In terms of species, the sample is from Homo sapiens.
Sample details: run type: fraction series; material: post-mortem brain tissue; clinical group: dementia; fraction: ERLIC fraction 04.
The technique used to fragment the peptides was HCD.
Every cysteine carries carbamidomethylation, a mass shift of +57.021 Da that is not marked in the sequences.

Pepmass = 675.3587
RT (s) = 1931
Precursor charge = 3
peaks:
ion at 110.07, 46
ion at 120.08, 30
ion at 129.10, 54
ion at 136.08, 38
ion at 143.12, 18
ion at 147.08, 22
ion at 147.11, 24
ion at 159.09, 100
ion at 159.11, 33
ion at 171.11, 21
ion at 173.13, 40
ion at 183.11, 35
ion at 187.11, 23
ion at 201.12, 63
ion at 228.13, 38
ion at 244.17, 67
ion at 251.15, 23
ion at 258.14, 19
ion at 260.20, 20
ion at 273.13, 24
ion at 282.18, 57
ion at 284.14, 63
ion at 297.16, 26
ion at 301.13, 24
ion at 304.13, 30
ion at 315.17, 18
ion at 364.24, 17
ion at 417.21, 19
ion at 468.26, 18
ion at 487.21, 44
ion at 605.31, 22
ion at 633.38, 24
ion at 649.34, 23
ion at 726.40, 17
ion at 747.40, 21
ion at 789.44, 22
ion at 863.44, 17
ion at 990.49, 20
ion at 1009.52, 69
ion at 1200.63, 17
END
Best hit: ISVAGVTSSNVGYLAHAIHQ (probable)
Error: +2.8 ppm
Share of listed intensity explained: 42%
Species: Homo sapiens
Neutral mass: 2023.054 Da
Matched peaks: 147.08 (y1) | 284.14 (y2) | 468.26 (y4) | 605.31 (y5) | 789.44 (y7) | 1009.52 (y9) | 201.12 (b2) | 183.11 (b2-H2O) | 282.18 (b3-H2O) | 173.13 (a2) | 228.13 (VAG internal) | 315.17 (SVAG internal) | 110.07 (imm. H) | 136.08 (imm. Y)